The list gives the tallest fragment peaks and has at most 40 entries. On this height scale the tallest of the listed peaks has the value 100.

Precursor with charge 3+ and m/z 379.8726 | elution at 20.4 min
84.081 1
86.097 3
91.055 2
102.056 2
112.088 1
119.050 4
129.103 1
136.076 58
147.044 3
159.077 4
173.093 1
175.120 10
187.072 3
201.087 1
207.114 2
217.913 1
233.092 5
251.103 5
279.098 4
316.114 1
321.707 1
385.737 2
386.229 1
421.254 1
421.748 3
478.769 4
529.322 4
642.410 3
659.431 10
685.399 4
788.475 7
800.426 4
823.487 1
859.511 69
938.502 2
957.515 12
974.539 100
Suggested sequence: YDAEISRKR
ID confidence: confident
Other candidates: -
PTMs: none; Elemental formula: C48H80N16O16; Theoretical neutral mass: 1136.5938 Da; Mass error: +1.9 ppm; Share of listed intensity explained: 91%; Bonds covered: 5 of 8; Measured neutral mass: 1136.596 Da; Residues the ladder does not order: I5-K8
Fragment ions: 175.120 (y1), 659.431 (y5), 788.475 (y6), 859.511 (y7), 974.539 (y8), 279.098 (b2), 529.322 (y4-17), 642.410 (y5-17), 321.707 (y5-17^2), 385.737 (y6-18^2), 386.229 (y6-17^2), 421.254 (y7-18^2), 421.748 (y7-17^2), 957.515 (y8-17), 478.769 (y8-18^2), 251.103 (a2), 159.077 (int. DA-28), 173.093 (int. AE-28), 187.072 (int. DA), 201.087 (int. AE), 316.114 (int. DAE), 84.081 (imm K-17), 86.097 (imm L/I), 102.056 (imm E), 112.088 (imm R-17), 136.076 (imm Y)

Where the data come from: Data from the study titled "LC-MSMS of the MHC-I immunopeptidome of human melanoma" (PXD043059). The sample comes from Homo sapiens. Conditions of this sample: extract: MHC class I immunoprecipitated peptides. Enzyme field: none; sample not digested. The instrument was orbitrap.